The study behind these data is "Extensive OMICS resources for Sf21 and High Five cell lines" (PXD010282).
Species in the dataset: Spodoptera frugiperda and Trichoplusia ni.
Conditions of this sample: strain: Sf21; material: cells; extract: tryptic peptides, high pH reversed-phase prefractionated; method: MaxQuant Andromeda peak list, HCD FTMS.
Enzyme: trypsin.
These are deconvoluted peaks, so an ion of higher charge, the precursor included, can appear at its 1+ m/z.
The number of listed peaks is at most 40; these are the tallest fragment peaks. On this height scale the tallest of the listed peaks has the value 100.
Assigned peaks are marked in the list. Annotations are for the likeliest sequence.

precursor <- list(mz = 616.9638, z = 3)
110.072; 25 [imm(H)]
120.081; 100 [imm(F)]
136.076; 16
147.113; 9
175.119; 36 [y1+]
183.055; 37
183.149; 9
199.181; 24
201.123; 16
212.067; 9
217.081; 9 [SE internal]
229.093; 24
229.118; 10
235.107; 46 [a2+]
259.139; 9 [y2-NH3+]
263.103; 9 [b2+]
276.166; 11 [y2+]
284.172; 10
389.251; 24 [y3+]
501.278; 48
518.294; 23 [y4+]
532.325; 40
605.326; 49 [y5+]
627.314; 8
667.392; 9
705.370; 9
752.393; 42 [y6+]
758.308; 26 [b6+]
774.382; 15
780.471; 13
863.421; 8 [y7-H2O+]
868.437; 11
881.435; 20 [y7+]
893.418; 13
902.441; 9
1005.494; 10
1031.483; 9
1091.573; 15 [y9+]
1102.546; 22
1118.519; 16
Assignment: DFQEHTPLEFSEITR 99%
Calculated mass: 1847.8690 Da | Precursor mass error: +0.3 ppm | Bond coverage: 9 of 14 | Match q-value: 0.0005 | From protein: serine--tRNA ligase (SFRICE_001862, A0A2H1WPB6) | Species: Spodoptera frugiperda